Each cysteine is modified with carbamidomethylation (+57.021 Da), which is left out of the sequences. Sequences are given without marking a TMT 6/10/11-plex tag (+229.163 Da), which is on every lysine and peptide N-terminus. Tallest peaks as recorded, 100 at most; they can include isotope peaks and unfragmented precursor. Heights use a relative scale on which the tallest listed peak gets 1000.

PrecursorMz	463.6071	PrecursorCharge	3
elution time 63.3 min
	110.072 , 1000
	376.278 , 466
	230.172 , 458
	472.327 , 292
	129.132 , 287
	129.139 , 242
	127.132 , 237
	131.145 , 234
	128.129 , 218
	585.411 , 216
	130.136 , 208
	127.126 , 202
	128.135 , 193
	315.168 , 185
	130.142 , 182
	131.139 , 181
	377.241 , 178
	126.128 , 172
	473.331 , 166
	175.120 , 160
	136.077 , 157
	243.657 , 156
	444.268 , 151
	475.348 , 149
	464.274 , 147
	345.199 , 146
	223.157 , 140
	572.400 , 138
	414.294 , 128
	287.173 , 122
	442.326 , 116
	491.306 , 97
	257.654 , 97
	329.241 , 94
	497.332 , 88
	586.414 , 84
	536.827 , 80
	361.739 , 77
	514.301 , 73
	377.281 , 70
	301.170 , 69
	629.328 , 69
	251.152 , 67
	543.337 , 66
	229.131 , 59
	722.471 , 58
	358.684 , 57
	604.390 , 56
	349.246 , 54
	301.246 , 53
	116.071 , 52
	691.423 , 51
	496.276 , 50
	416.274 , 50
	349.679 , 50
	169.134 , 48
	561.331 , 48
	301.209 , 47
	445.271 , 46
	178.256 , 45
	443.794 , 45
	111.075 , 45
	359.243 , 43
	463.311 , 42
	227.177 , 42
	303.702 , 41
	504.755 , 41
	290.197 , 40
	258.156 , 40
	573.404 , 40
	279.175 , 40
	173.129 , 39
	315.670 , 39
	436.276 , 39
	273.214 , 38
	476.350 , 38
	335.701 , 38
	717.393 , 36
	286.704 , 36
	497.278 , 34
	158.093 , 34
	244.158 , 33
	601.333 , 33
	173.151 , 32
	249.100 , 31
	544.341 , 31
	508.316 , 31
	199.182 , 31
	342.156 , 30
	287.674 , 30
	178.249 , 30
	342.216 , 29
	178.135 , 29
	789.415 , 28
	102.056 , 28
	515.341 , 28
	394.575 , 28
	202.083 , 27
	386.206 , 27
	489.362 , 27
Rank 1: ALM(+15.99)HSLDK (prob. 99%)
PTMs: oxidation on M3
Theoretical neutral mass: 1387.7899 Da
Bonds covered: 7 of 7
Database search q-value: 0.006
Protein match: DNA-directed RNA polymerase subunit beta' (rpoC, Q250N9)
Peak labels: 110.07 imm. H, 111.08 imm. H M+1, 126.13 tag reporter, 127.13 tag reporter, 127.13 tag reporter, 128.13 tag reporter, 128.14 tag reporter, 129.13 tag reporter, 129.14 tag reporter, 130.14 tag reporter, 130.14 tag reporter, 131.14 tag reporter, 131.15 tag reporter, 230.17 cleaved tag, 273.21 a1, 301.21 b1, 376.28 y1, 377.28 y1 M+1, 414.29 b2, 491.31 y2, 497.33 b3-CH4SO, 561.33 b3, 604.39 y3, 691.42 y4

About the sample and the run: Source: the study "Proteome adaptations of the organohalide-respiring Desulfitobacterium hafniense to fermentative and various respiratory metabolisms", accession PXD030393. Source organism: Desulfitobacterium hafniense DCB-2. Experimental condition: strain: DCB-2; material: cells; extract: OFF-Gel peptide fraction; fraction: 09. The proteins were cleaved with trypsin. Instrument used: Orbitrap Fusion Lumos. Fragmentation used: HCD.